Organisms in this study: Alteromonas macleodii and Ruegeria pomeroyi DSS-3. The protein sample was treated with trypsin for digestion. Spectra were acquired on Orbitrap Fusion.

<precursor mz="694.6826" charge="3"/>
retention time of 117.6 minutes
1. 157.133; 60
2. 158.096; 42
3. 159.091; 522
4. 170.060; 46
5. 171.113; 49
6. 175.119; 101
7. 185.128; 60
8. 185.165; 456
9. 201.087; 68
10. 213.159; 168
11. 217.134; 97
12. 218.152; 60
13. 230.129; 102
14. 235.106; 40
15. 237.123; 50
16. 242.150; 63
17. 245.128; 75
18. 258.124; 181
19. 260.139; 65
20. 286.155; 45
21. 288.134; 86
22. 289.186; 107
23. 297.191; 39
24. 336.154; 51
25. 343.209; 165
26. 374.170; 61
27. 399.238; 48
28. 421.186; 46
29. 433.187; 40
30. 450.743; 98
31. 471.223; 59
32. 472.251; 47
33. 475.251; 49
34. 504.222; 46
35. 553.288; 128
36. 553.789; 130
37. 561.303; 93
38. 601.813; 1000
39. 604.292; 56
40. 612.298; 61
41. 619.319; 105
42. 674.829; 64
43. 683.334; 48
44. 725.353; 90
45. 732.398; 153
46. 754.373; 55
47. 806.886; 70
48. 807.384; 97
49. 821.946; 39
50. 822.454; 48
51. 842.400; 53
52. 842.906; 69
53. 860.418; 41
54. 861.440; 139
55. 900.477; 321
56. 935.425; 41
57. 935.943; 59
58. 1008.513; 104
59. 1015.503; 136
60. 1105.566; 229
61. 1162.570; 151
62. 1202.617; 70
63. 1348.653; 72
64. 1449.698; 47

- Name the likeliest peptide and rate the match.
  - IVWAYTWFDPAKEADAAK, very strong

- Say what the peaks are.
  159.091: immonium W, 185.165: a(2), 213.159: b(2), 218.152: y(2), 289.186: y(3), 297.191: int. PAK, 336.154: int. AYT, 399.238: b(3), 421.186: int. WAY, 450.743: y(9)++, 475.251: y(5), 604.292: y(6), 612.298: int. PAKEAD, 674.829: y(12)++, 725.353: y(13)++, 806.886: y(14)++, 807.384: y(14)++ M+1, 842.400: y(15)++, 842.906: y(15)++ M+1, 900.477: y(9), 1015.503: y(10), 1162.570: y(11), 1348.653: y(12), 1449.698: y(13)
Further peaks fit a co-eluting peptide: IAPPFELFEPAR, charge 2, m/z 693.87; its peaks: 175.119: y(1), 185.128: b(2), 343.209: y(3), 472.251: y(4), 619.319: y(5), 732.398: y(6), 861.440: y(7), 1008.513: y(8), 1105.566: y(9), 1202.617: y(10)